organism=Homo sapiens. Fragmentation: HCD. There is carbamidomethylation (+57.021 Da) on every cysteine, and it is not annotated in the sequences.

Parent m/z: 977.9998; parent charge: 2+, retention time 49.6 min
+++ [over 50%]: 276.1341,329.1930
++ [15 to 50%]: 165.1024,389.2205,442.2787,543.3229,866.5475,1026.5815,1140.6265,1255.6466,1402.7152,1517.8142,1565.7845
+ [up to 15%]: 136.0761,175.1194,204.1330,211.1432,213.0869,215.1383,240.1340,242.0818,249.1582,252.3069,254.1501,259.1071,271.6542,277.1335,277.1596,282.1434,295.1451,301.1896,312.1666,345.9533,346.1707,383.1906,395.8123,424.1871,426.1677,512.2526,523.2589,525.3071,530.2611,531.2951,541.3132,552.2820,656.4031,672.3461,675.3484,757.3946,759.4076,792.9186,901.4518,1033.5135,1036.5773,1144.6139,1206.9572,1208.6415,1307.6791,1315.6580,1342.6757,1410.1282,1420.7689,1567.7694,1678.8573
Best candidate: FQIYFDNCPLLTIPGR picked at isotope +1
Reliability: fairly high
Next best: none in contention
Modifications: only the fixed ones | Calculated mass: 1952.9819 Da | Explained intensity: 72% | Taxon: Homo sapiens | Order not fixed by the main ion series: F1-Q2, P9-L10, P14-G15
Peak identities: {"y3": 329.1930, "b2": 276.1341, "y12": 1402.7152, "y13": 1565.7845, "y8": 866.5475, "y11": 1255.6466, "y5": 543.3229, "y10": 1140.6265, "y4": 442.2787, "b3": 389.2205, "y9": 1026.5815, "y14": 1678.8573, "y6": 656.4031, "immonium Y": 136.0761, "b2-NH3": 259.1071, "y1": 175.1194, "b4": 552.2820, "y3-NH3": 312.1666, "internal YFD": 426.1677, "internal PL": 211.1432, "y5-H2O": 525.3071, "internal LT": 215.1383}